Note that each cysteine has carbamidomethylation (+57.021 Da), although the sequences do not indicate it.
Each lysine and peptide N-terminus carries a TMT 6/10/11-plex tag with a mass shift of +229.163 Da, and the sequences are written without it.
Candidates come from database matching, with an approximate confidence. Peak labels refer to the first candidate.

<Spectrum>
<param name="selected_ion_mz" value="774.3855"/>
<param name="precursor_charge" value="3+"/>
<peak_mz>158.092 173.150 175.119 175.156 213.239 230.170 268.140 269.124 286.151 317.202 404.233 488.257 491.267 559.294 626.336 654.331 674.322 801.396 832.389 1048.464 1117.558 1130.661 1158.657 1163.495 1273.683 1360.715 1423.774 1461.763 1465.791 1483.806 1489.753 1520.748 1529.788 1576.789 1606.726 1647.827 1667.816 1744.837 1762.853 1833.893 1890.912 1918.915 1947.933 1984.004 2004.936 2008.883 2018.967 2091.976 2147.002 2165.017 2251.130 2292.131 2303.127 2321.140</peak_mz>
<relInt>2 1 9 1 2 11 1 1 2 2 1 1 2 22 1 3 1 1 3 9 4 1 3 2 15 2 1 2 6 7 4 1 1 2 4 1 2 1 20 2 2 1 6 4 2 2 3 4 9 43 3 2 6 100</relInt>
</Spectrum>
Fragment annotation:
y1-NH3: 158.092
y1: 175.119
cleaved tag: 230.170
y2-NH3: 286.151
b1: 317.202
b2: 404.233
y5: 488.257
b3: 491.267
y6: 559.294
a4: 626.336
b4: 654.331
y7: 674.322
b5: 801.396
y9: 832.389
y11: 1048.464
a6: 1130.661
b6: 1158.657
y12: 1163.495
b7: 1273.683
b8: 1360.715
a9: 1461.763
b9: 1489.753
y13: 1520.748
b10: 1576.789
b11: 1647.827
y14: 1667.816
b12-H2O: 1744.837
b12: 1762.853
b13: 1833.893
b14: 1890.912
b15: 1947.933
y17: 2004.936
b16: 2018.967
parent: 2321.140
Possible peptides: {"SSSYFKDSESADAGGAQR": "very strong, 99%"}
Mods: only the fixed ones | Molecular formula: C92[13C]8H155N25[15N]2O36 | Precursor error: +0.4 ppm | Bonds covered: 17 of 17 | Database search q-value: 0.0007 | From protein: Sorting nexin-9 (SNX9, Q9Y5X1) | Protein positions: 174-191 | Organism: Homo sapiens | Stretches of unproven order: none

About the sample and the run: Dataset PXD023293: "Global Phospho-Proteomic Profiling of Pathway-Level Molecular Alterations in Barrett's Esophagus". The sample was sourced from Homo sapiens. The sample: material: esophageal biopsy; multiplexed: Barrett's esophagus, paired adjacent normal and non-Barrett's control biopsies. Digestion enzyme: trypsin. Source instrument: Q Exactive HF-X. Fragment peaks have been charge-reduced to 1+ wherever their charge could be determined.